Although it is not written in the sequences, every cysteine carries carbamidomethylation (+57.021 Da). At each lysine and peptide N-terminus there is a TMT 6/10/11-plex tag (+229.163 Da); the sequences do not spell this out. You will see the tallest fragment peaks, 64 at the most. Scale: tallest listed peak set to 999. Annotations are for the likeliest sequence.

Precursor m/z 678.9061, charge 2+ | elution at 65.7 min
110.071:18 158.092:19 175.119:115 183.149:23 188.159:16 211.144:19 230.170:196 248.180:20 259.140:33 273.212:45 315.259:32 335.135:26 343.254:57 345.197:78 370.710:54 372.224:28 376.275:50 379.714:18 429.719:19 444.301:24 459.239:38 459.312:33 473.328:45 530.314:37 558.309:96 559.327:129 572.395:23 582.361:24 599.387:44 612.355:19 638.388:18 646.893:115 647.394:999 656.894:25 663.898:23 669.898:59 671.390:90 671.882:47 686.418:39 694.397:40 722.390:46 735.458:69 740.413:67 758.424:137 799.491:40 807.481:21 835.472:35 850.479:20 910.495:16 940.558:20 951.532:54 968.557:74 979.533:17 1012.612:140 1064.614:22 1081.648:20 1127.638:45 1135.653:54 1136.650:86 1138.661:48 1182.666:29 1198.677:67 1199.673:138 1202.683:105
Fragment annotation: 175.12 y1 +R | 599.39 y5 | 686.42 y6 +S | 1012.61 y10 | 345.20 b1 +D | 459.24 b3 +GG | 558.31 b4 +V | 671.39 b5 +L | 758.42 b6 +S | 968.56 b8 +PI | 1081.65 b9 +L | 158.09 y1-NH3 | 259.14 y2-NH3 | 372.22 y3-NH3 | 582.36 y5-NH3 | 740.41 b6-H2O | 530.31 a4 | 940.56 a8 | 669.90 p-H2O^2 | 230.17 cleaved tag
ID: DGGVLSPILTR
ID confidence: 0.99
Close rivals: none
Modified residues: only the fixed ones; Molecular formula: C57[13C]4H106N15[15N]O18; Monoisotopic mass: 1355.7976 Da; Error: +0.1 ppm; Matched intensity: 32%; Bonds covered: 8 of 10; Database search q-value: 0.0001; Observed mass: 1355.798 Da; Order not fixed by the main ion series: P7-I8

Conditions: The study covers Homo sapiens and Mus musculus. Sample details: method: TMT isobaric labelling, high pH reversed-phase fractionation, nanoLC-MS/MS DDA; fraction: fraction 11. Protease: trypsin. Which fragmentation method? HCD.